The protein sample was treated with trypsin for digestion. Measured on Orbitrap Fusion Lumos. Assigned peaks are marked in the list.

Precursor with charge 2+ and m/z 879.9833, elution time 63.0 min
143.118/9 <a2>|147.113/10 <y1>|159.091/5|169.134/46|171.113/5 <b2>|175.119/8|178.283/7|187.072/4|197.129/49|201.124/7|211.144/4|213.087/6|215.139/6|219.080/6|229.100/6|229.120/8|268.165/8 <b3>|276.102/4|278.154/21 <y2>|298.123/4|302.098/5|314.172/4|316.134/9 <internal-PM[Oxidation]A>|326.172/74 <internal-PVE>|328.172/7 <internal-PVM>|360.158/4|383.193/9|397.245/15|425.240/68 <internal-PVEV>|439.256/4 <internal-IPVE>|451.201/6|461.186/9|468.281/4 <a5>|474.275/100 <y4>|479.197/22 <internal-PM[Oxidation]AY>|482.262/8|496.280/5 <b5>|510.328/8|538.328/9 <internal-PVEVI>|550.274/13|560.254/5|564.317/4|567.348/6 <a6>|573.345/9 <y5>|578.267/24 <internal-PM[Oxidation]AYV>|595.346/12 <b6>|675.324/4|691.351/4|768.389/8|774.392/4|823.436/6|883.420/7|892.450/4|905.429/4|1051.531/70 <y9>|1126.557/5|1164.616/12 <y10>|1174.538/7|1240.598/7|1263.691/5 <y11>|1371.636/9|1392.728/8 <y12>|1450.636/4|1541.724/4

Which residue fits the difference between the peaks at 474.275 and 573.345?
Observed difference: 99.070. Matching residue: valine (V). Residue mass: 99.068.

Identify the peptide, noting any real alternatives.
1) GIPVEVIPM[Oxidation]AYVPVMK, probability 0.98

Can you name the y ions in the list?
y1, y2, y4, y5, y9, y10, y11 and y12.

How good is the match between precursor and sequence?
The calculated m/z equals 879.9803; accordingly, the error equals +3.4 ppm.